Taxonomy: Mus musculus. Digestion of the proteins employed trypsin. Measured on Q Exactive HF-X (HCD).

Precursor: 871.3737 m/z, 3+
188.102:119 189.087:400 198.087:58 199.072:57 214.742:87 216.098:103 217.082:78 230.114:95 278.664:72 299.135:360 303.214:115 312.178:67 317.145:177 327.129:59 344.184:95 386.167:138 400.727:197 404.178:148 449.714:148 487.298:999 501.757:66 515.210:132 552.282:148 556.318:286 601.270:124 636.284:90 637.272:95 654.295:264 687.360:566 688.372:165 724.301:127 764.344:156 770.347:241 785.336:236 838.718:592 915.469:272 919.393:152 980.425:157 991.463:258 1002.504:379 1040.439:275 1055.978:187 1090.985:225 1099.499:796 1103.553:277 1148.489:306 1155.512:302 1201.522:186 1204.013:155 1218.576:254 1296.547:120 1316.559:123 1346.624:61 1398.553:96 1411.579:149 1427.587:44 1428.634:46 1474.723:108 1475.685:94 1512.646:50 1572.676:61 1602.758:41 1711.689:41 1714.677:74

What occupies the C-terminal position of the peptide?
R (arginine).

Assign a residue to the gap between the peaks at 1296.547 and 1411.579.
The step is 115.032; aspartate (D) has residue mass 115.027 and matches it.

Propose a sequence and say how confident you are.
STQSENQHQGAQDTSDLMS[Phospho]PSKR
Probability: 98%
Could also be: -

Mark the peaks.
188.102: QS-CO internal
189.087: b2
198.087: QS-H2O internal
199.072: SE-H2O internal
216.098: QS internal
217.082: SE internal
230.114: TQ internal
278.664: y5-H3PO4²⁺
299.135: b3-H2O
303.214: y2
317.145: b3
344.184: y6-H3PO4²⁺
386.167: b4-H2O
400.727: y7-H3PO4²⁺
404.178: b4
449.714: y7²⁺
487.298: y4
501.757: y9-H3PO4²⁺
515.210: b5-H2O
552.282: y10-H3PO4²⁺
556.318: y5-H3PO4
601.270: y10²⁺
636.284: y5-H2O
637.272: y5-NH3
654.295: y5
687.360: y6-H3PO4
785.336: y6
838.718: p-H3PO4³⁺
915.469: y8-H3PO4
919.393: y16²⁺
991.463: y18-H3PO4²⁺
1002.504: y9-H3PO4
1040.439: b9
1055.978: y19-H3PO4²⁺
1099.499: y20-H3PO4²⁺
1103.553: y10-H3PO4
1148.489: y20²⁺
1201.522: y10
1204.013: y21-NH3²⁺
1218.576: y11-H3PO4
1296.547: b12
1316.559: y11
1346.624: y12-H3PO4
1411.579: b13
1427.587: y12-NH3
1512.646: b14
1572.676: y14
1602.758: y15-H3PO4
1714.677: b16

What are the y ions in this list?
y2, y4, y5, y6, y7, y10, y11, y14, y16 and y20.

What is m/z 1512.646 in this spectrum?
The peak at m/z 1512.646 belongs to b14, i.e. the first 14 residues (STQSENQHQGAQDT), charge 1+.